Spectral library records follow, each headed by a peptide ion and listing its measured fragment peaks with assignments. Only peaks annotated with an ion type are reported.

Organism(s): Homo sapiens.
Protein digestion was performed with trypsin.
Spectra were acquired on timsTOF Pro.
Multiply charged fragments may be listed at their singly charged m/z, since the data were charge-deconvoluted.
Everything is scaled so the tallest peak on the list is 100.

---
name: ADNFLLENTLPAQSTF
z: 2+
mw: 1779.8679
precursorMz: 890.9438
mz_array: [267.134,297.154,301.113,375.200,384.186,420.188,448.182,482.223,485.234,490.225,533.271,544.240,561.266,632.306,646.356,650.313,657.322,674.349,763.395,786.369,1000.474,1018.482,1113.557,1131.572]
intensity_array: [5,13,5,5,11,14,15,7,6,5,11,9,22,10,5,100,15,20,18,11,21,17,6,6]
label: ["y2","internal PAQ","b3","internal NFL","internal PAQS","a4","b4","y4","internal PAQST","internal DNFL","a5","b5-17","b5","y6-18","a6","y6","b6-17","b6","y7","b7-17","b9-18","b9","b10-18","b10"]
Match probability: 99%